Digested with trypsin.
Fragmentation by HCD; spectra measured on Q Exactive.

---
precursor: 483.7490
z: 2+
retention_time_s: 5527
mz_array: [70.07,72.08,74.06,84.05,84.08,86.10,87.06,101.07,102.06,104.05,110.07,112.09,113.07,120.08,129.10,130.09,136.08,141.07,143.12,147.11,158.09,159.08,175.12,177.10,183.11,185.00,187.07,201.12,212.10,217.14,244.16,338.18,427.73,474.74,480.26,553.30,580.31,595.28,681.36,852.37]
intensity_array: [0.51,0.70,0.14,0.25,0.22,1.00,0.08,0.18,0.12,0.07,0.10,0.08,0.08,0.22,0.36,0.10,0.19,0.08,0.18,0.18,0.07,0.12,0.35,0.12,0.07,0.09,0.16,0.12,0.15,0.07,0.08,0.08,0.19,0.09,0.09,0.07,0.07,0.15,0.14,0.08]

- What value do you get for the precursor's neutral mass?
  Computed: 965.483 Da. Method: (m/z − 1.00728) × 2.

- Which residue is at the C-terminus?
  Arginine, R.

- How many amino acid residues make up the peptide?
  The peptide has 8 residues.

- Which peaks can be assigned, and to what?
  175.12 -> y1 | 338.18 -> y2 | 580.31 -> y4 | 681.36 -> y5 | 187.07 -> b2 | 158.09 -> y1-NH3 | 159.08 -> a2 | 474.74 -> p-H2O²⁺ | 183.11 -> internal VT-H2O | 201.12 -> internal VT | 72.08 -> imm V | 74.06 -> imm T | 84.05 -> imm E-H2O | 86.10 -> imm L/I | 102.06 -> imm E | 112.09 -> imm R-NH3 | 136.08 -> imm Y

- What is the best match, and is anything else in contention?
  1) GEVTLEYR (prob. 0.98)

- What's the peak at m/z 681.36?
  You are looking at y5 at m/z 681.36, which corresponds to the last 5 residues (TLEYR), charge 1+.

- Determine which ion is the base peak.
  At m/z 86.10: imm L/I, corresponding to the immonium ion of leucine or isoleucine.

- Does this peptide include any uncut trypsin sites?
  Zero.

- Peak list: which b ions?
  b2.